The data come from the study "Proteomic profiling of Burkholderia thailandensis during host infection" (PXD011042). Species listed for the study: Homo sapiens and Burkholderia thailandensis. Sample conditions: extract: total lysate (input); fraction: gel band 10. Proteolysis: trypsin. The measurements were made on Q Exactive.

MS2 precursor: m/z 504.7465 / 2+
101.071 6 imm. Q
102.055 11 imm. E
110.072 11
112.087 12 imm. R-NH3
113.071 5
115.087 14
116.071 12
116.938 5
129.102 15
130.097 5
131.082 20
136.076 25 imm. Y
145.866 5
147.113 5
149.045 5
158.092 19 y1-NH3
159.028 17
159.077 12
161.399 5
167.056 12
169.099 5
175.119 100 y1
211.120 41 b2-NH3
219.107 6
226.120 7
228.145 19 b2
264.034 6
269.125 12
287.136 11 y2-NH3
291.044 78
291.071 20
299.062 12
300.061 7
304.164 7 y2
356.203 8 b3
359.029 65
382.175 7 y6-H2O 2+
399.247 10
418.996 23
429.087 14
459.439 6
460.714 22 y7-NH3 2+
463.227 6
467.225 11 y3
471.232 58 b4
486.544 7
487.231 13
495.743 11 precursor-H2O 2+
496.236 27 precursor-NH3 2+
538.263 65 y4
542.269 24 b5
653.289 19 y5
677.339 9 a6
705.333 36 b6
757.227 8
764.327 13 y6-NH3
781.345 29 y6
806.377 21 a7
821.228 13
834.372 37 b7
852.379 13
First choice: ARQDAYER
Posterior probability: 0.99
Modifications: none; Calculated mass: 1007.4785 Da; Error: -0.0 ppm; Share of listed intensity explained: 57%; Source protein: UPF0145 protein BTH_I2656 (BTH_I2656, Q2SV78); Residues: 61-68; Taxon: Burkholderia thailandensis; Stretches of unproven order: A1-R2